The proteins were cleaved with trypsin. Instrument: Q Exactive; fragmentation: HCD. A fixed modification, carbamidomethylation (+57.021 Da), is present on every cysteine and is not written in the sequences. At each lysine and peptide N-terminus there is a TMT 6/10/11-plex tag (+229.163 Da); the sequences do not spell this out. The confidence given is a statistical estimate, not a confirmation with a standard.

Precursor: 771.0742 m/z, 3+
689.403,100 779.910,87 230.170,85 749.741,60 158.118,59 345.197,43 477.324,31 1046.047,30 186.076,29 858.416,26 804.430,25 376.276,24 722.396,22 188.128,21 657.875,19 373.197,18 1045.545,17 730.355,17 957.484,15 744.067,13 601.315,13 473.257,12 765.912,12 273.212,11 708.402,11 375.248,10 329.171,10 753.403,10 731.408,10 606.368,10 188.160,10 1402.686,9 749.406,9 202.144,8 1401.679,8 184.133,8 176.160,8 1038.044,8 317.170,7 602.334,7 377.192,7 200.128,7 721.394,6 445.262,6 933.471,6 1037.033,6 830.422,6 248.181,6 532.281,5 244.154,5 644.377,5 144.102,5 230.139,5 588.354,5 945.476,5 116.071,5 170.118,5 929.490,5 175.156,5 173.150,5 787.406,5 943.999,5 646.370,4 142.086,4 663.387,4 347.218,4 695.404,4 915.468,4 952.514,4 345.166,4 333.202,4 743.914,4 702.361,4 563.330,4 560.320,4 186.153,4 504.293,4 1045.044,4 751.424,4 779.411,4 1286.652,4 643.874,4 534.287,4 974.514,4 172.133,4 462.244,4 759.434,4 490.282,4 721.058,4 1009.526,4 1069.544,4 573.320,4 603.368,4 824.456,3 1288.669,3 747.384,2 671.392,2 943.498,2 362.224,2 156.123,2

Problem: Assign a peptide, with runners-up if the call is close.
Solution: {"DQQEQVKEDM(+15.99)ETK": "99%"}

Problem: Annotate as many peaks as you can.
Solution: cleaved tag 230.170; b1 345.197; y1 376.276; a2 445.262; b2 473.257; y2 477.324; a3 573.320; y3-H2O 588.354; b3 601.315; int. KED 602.334; y3 606.368; b7++ 657.875; y4-CH4SO 689.403; a4 702.361; b8++ 722.396; b4 730.355; p-CH4SO+++ 749.741; y4 753.403; b9++ 779.910; y5-CH4SO 804.430; a5 830.422; b5 858.416; a6 929.490; y6-CH4SO 933.471; b6 957.484